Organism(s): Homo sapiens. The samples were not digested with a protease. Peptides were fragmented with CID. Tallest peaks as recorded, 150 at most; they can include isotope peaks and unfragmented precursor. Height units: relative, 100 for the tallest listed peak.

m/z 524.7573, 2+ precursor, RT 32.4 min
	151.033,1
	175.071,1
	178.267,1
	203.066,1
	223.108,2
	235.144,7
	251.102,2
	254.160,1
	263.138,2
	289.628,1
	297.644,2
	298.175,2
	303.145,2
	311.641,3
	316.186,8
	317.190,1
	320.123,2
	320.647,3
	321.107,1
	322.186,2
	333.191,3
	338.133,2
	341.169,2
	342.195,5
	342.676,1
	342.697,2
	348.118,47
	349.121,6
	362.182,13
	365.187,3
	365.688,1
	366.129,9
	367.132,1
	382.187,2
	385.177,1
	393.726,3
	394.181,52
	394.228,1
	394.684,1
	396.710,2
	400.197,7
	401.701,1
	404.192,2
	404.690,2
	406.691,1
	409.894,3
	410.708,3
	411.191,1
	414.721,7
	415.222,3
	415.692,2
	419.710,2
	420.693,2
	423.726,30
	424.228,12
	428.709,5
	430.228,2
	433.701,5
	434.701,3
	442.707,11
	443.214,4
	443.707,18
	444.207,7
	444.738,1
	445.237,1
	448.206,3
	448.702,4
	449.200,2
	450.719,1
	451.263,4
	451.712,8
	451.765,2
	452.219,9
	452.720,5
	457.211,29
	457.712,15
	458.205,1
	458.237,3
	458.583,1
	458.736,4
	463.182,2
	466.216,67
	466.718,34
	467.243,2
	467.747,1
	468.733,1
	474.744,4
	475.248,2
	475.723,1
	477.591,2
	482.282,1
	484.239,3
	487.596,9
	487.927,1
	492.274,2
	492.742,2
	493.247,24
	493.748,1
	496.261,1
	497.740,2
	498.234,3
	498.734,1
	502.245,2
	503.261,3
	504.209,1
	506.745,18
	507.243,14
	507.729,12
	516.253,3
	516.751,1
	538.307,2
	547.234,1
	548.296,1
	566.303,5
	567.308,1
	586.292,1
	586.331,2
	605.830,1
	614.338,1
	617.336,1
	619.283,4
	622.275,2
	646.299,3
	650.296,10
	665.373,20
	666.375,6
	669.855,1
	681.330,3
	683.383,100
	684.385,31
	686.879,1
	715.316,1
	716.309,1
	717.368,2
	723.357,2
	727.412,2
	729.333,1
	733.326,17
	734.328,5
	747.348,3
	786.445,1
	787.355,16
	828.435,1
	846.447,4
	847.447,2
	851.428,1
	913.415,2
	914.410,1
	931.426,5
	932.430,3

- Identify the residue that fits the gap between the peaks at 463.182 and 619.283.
  Here the gap is 156.101, a match for arginine (R) with its residue mass of 156.101.

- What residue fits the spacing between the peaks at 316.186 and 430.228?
  The separation is 114.042, consistent with asparagine (N) at residue mass 114.043.

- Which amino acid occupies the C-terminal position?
  Valine (V).

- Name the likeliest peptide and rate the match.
  DSYPRNPTV
ID confidence: 99%
Also possible: none

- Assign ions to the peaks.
  683.383  y6
466.216  b8++
348.118  b3-H2O
466.718  b8++ 13C
684.385  y6 13C
423.726  y7++
457.211  b8-H2O++
665.373  y6-H2O
733.326  b6
457.712  b8-H2O++ 13C
424.228  y7++ 13C
366.129  b3
316.186  y3
414.721  y7-H2O++
349.121  b3-H2O 13C
666.375  y6-H2O 13C
566.303  internal-PRNPT
931.426  b8
342.195  y6++
734.328  b6 13C
846.447  y7
619.283  b5
458.237  y8-H2O++
333.191  y6-H2O++
932.430  b8 13C
415.222  y7-H2O++ 13C
342.697  y6++ 13C
586.331  y5
430.228  y4
338.133  a3
467.243  y8++
415.692  b7++
463.182  b4
913.415  b8-H2O
847.447  y7 13C
223.108  internal-SY-CO
251.102  internal-SY
298.175  y3-H2O
203.066  b2
467.747  y8++ 13C
175.071  a2
567.308  internal-PRNPT 13C
715.316  b6-H2O
828.435  y7-H2O
317.190  y3 13C
367.132  b3 13C
914.410  b8-H2O 13C
406.691  b7-H2O++
254.160  internal-PR
Likely interfering peptide: YVHM(ox)VTHF, 2+, precursor 525.25. Ions: b2 263.138, y2 303.145, b3 400.197, y3 404.192, y4 503.261, b4 547.234, b5 646.299, y5 650.296, b6 747.348, y6 787.355